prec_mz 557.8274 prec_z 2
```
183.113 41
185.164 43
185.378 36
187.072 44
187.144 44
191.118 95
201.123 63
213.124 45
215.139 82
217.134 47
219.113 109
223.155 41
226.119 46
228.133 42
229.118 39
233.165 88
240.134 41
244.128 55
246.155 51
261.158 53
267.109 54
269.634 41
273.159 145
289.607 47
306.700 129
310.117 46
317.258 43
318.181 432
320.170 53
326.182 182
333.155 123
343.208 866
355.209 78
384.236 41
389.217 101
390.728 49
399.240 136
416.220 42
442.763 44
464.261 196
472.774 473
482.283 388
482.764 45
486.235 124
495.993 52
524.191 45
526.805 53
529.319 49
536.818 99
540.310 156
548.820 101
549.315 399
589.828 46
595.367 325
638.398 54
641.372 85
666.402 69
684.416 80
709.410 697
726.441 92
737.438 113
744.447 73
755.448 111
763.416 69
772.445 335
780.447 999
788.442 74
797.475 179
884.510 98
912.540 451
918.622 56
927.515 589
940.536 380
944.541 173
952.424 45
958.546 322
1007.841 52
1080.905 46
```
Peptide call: GLFANLRPAR
Match probability: 99%
Mods: none
Calculated mass: 1113.6407 Da
Matched intensity: 74%
Bonds covered: 8 of 9
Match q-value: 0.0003
Neutral mass: 1113.640 Da
Order taken from the database: L6-R7
Interpreted peaks:
mz,ion
191.118,internal FA-CO
219.113,internal FA
228.133,internal NL
233.165,internal LF-CO
246.155,y2
261.158,internal LF
306.700,y5^2
318.181,b3
326.182,y3-NH3
333.155,internal FAN
343.208,y3
355.209,y6-NH3^2
384.236,internal NLR
389.217,b4
390.728,y7-NH3^2
399.240,y7^2
464.261,y8-NH3^2
472.774,y8^2
482.283,y4-NH3
486.235,b5-NH3
529.319,y9^2
548.820,precursor-H2O^2
549.315,precursor-NH3^2
595.367,y5-NH3
709.410,y6-NH3
726.441,y6
744.447,a7
772.445,b7
780.447,y7-NH3
797.475,y7
912.540,a9
927.515,y8-NH3
940.536,b9
944.541,y8

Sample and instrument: The sample is from Chlorobaculum tepidum TLS. The sample: material: whole cell lysate; time: 40 hours post incubation. Digestion protease: trypsin. Fragmentation | HCD.